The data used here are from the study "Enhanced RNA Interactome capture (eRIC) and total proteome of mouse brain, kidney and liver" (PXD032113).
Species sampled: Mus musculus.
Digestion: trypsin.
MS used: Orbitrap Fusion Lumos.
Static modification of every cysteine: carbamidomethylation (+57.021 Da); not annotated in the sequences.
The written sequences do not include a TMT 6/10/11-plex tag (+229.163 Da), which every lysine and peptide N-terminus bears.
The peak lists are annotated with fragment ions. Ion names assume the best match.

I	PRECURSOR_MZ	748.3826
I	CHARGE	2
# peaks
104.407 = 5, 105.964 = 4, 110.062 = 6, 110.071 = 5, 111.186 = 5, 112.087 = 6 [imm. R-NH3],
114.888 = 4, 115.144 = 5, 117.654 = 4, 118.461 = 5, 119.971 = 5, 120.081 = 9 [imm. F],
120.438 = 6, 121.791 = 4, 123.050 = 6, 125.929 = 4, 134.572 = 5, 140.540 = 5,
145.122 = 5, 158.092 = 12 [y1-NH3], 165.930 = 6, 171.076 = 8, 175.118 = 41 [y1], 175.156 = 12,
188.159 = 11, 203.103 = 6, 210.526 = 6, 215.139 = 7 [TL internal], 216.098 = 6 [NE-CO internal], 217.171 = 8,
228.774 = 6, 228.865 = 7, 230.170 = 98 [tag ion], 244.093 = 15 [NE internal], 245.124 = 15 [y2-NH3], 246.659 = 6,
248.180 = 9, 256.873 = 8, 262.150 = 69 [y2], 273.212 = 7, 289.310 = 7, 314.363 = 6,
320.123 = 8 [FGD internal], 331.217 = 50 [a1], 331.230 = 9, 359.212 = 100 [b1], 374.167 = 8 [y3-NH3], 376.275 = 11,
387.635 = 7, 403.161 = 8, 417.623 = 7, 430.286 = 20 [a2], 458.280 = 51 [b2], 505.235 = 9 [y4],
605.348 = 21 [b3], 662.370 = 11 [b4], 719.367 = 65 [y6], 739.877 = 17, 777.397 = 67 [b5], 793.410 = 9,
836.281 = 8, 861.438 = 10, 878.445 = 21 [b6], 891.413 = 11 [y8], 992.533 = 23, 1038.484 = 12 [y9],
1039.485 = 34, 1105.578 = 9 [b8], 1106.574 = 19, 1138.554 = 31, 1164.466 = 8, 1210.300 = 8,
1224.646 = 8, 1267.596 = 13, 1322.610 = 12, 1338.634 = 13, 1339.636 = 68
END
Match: EVFGDTLNESR
Chance of being right: 99%
Chemical formula: C61[13C]4H103N16[15N]O23
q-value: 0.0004
Neutral mass: 1494.751 Da